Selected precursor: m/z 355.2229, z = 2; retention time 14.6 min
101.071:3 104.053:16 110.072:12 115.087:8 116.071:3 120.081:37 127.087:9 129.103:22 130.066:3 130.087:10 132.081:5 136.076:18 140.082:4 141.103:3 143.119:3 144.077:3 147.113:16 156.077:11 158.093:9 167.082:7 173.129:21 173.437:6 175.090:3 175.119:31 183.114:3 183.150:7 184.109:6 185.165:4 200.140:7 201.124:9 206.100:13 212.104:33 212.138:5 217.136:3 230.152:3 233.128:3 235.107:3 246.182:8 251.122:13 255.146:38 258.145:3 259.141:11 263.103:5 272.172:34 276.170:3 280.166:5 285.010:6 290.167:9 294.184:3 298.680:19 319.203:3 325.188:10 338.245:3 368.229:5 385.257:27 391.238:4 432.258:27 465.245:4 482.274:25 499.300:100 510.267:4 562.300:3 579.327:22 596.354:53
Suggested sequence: VGAPLPR - about even, 45% or LPAGVPR - less likely, 20% or other - less likely, 35%
Different peptides fit this precursor.
Measured neutral mass: 708.431 Da
Labelled peaks for the leading candidate: 129.10: a(2), 158.09: y(1)-17, 175.12: y(1), 200.14: a(3), 255.15: y(2)-17, 272.17: y(2), 325.19: b(4), 368.23: y(3)-17, 385.26: y(3)

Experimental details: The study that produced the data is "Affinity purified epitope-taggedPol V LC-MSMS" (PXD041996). The sample was sourced from Arabidopsis thaliana. Recorded for this sample: strain: T87 cell line; material: cultured cells; genotype: stably expressing 3xFLAG-10xHis-NRPE1 and GFP; extract: anti-FLAG affinity purified Pol V complex; medium: JPL3 medium. Digested with trypsin. The instrument was Q Exactive, and the fragmentation method was HCD.